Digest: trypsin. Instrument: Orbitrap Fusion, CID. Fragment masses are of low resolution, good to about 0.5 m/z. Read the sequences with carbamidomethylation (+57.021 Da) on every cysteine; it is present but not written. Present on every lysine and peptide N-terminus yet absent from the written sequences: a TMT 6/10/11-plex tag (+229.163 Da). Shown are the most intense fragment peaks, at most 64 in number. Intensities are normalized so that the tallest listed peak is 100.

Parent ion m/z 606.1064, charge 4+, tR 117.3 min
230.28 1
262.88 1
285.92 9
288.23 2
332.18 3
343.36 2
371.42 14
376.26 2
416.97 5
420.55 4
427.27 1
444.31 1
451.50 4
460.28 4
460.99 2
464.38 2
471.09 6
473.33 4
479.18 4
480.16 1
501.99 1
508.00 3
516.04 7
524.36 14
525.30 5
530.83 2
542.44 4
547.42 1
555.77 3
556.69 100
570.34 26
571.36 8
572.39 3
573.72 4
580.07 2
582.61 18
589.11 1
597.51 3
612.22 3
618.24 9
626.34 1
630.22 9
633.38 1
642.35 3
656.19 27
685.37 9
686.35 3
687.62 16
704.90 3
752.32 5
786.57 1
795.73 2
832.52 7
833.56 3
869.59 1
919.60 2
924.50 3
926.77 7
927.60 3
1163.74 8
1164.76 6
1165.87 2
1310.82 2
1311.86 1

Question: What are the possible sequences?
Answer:
1. LTIQFSEDFPSKPPK, 99%

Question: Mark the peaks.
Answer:
ion	m/z
y6++	556.69
b9++	656.19
y3+	570.34
b8++	582.61
y8++	687.62
y7++	630.22
y3++	285.92
b4+	685.37
y3+ iso1	571.36
b8+	1163.74
b12++	926.77
b5+	832.52
b8+ iso1	1164.76
y2+	473.33
b4+ iso1	686.35
y5++	508.00
b5+ iso1	833.56
b1+	343.36
b9+	1310.82
y10++	795.73
b9+ iso1	1311.86

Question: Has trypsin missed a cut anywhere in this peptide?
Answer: Missed sites: 0.

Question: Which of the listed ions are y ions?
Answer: y2, y3, y5, y6, y7, y8 and y10.

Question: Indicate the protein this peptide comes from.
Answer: SUMO-conjugating enzyme UBC9-B (PAPYR_1927, A0ABQ8USH7), residues 59 to 73.

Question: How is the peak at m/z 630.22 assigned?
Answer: Ion y7++ is the peak at m/z 630.22: the last 7 residues (FPSKPPK), charge 2+.